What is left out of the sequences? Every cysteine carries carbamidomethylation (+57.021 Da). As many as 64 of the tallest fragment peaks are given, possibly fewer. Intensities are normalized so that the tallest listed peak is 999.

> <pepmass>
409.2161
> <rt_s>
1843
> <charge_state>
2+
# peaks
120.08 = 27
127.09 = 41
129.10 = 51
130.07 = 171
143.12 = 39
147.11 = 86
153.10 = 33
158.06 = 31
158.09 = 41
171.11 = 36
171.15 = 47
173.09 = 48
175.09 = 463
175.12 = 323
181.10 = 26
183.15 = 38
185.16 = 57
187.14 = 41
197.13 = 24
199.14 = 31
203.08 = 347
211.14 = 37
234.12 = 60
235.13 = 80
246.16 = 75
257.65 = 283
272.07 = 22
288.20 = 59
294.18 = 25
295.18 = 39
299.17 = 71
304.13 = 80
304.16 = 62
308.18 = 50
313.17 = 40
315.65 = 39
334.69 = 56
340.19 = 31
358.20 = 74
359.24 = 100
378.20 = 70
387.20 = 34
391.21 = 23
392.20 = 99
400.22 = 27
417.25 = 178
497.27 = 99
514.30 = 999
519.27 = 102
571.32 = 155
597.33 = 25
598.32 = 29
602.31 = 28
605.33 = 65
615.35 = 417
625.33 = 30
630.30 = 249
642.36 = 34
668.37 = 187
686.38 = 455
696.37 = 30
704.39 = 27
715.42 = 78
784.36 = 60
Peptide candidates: {"MATPLER": "99%"}
Mass error: +1.6 ppm; Backbone bonds with an ion: 6 of 6; Protein: Transforming growth factor beta-1 proprotein (TGFB1, P01137); Protein's organism: Homo sapiens; Measured neutral mass: 816.418 Da; Residues whose order the peaks leave open: none
Assigned peaks:
ion	m/z
y1-17	158.09
internal AT	173.09
a2	175.09
y1	175.12
internal PL-28	183.15
b2	203.08
internal PL	211.14
y4^2	257.65
y5-18^2	299.17
b3	304.13
y2	304.16
y5^2	308.18
y6-18^2	334.69
internal PLE	340.19
y3	417.25
y4-17	497.27
y4	514.30
y5-18	597.33
y5-17	598.32
y5	615.35
y6-18	668.37
y6	686.38

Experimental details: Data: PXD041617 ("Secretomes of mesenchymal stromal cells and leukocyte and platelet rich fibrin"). The sample was obtained from Homo sapiens. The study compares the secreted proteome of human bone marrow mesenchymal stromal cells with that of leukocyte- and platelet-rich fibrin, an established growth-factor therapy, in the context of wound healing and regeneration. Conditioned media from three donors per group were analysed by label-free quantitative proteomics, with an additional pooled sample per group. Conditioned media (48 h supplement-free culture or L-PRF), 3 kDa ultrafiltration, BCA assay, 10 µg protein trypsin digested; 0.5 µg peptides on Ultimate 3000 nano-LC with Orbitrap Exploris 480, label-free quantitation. Sample details: material: L-PRF conditioned medium; extract: conditioned medium, 3 kDa ultrafiltration. The enzyme used for digestion was trypsin. Ion dissociation was performed by HCD.